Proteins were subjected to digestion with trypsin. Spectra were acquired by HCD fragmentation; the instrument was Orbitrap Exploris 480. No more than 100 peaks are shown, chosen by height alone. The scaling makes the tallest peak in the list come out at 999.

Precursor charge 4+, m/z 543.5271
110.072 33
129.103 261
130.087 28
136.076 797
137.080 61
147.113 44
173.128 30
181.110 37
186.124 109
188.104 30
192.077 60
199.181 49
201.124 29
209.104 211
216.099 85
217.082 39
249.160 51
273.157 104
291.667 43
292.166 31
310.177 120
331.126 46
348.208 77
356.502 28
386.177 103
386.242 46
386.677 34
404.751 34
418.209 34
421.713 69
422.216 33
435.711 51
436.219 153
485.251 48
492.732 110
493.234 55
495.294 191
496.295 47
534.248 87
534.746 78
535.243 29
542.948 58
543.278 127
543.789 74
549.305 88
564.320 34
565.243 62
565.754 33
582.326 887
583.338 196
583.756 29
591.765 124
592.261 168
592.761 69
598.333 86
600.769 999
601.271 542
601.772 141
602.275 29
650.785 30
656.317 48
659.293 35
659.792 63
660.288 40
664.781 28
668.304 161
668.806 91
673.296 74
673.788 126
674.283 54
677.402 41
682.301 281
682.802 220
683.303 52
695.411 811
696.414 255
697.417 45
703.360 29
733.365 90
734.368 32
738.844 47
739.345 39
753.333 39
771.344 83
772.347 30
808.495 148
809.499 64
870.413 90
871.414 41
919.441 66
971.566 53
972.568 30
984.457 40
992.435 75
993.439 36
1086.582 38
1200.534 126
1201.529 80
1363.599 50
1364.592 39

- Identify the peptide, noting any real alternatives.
  AHKFGDDVNTDYIISGKYK
ID confidence: 99%

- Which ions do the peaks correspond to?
  imm. H 110.072
y1-H2O 129.103
y1-NH3 130.087
imm. Y 136.076
imm. Y isotope 137.080
y1 147.113
internal-IS-CO 173.128
a2 181.110
internal-GK 186.124
internal-NT-CO 188.104
internal-IS 201.124
b2 209.104
internal-NT 216.099
internal-TD 217.082
internal-SGK 273.157
y5++ 291.667
y2-H2O 292.166
y2 310.177
internal-NTD 331.126
y6++ 348.208
b7++ 386.177
internal-ISGK 386.242
b7++ isotope 386.677
y7++ 404.751
b8++ 435.711
internal-SGKY 436.219
b9++ 492.732
internal-TDYI 493.234
y4 495.294
y4 isotope 496.295
b10-H2O++ 534.248
b10-H2O++ isotope 534.746
b10-H2O++ 2nd isotope 535.243
y5-H2O 564.320
y5 582.326
b11-H2O++ 591.765
b11-NH3++ 592.261
b11-NH3++ isotope 592.761
b11++ 600.769
b11++ isotope 601.271
b11++ 2nd isotope 601.772
b11++ 3rd isotope 602.275
b6 656.317
b12-H2O++ 673.296
b12-NH3++ 673.788
b12-NH3++ isotope 674.283
y6-H2O 677.402
b12++ 682.301
b12++ isotope 682.802
b12++ 2nd isotope 683.303
y6 695.411
y6 isotope 696.414
y6 2nd isotope 697.417
b13++ 738.844
b13++ isotope 739.345
b7-H2O 753.333
b7 771.344
b7 isotope 772.347
y7 808.495
y7 isotope 809.499
b8 870.413
b8 isotope 871.414
y8 971.566
y8 isotope 972.568
b9 984.457
y9 1086.582
b11 1200.534
b11 isotope 1201.529
b12 1363.599
b12 isotope 1364.592

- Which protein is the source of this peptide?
  3-isopropylmalate dehydratase small subunit (leuD, A0A1M6IT39, Desulfofundulus thermosubterraneus), residues 7 to 25.